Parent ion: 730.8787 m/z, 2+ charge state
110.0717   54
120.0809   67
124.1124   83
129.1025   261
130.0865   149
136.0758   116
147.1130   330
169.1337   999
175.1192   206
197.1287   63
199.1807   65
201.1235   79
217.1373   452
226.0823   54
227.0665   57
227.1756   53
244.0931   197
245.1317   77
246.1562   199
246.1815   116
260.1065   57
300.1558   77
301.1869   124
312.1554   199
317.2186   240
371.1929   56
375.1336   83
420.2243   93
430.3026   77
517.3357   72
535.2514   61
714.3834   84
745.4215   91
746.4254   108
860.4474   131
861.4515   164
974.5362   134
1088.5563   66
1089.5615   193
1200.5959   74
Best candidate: LMQDLDNNSIAVK, probability 0.99
PTMs: none
Precursor mass error: +6.0 ppm
Explained intensity: 37%
Bond coverage: 9 of 12
Protein match: Pericentriolar material 1 protein (Pcm1, Q9R0L6)
Order not fixed by the main ion series: L1-M2, D4-L5
Fragment ions:
147.1130 y1
246.1815 y2
317.2186 y3
430.3026 y4
517.3357 y5
745.4215 y7
860.4474 y8
1088.5563 y10
245.1317 b2
129.1025 y1-H2O
130.0865 y1-NH3
217.1373 a2
375.1336 int MQD

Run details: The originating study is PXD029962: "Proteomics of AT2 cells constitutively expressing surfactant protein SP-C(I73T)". Organism of origin: Mus musculus. Experimental condition: strain: C57BL/6J; material: isolated lung alveolar type 2 cells; genotype: wild type (WT/CreERT). Proteins were subjected to digestion with trypsin. Fragmentation was carried out by HCD, with Q Exactive HF as the instrument.